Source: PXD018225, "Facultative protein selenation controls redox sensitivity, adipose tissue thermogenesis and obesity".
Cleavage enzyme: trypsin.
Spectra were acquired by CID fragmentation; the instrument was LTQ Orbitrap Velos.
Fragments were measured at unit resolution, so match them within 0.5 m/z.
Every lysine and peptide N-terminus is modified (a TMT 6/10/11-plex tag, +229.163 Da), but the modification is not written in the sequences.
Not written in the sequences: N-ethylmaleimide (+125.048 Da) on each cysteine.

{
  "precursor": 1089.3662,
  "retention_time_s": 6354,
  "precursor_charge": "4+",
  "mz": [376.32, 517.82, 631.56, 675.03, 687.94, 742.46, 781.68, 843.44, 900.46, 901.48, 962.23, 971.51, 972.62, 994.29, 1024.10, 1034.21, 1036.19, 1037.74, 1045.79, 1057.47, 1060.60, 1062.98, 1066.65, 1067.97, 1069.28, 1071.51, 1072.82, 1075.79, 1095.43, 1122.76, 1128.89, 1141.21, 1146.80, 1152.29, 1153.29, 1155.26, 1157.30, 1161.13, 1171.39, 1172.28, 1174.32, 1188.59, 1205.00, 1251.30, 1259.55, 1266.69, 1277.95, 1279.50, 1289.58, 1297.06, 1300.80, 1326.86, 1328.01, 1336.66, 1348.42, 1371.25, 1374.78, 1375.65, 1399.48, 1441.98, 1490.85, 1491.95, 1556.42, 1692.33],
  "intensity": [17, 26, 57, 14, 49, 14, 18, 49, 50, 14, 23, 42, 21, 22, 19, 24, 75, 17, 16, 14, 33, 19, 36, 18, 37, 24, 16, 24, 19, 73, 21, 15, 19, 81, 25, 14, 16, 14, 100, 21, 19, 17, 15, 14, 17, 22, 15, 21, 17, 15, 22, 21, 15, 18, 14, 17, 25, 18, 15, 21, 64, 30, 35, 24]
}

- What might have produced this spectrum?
  KQGFDLNIPGGEIDTSLKAPDVDVSVAGPDAALK
Confidence: secure

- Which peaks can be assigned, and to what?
  y1 at 376.32, b5^2 at 517.82, b7^2 or y4 at 631.56, b8^2 at 687.94, y6 at 843.44, y7 at 900.46, b21^3 or y25^3 at 962.23, y8 at 971.51, y8 M+1 at 972.62, y26^3 at 994.29, b17^2 at 1122.76, b26^3 at 1128.89, b27^3 at 1152.29, b28^3 at 1171.39, b32^3 at 1289.58, b19^2 at 1336.66, b8 at 1374.78, b8 M+1 at 1375.65, y26^2 at 1490.85, b26^2 at 1692.33

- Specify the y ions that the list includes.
  y1, y6, y7, y8 and y26.

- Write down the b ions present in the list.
  b5, b8, b17, b19, b26, b27, b28 and b32.

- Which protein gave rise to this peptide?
  AHNAK nucleoprotein (Ahnak, E9Q616), residues 4819 to 4852.

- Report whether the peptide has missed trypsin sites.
  2, on the C-terminal side of K1 and K18.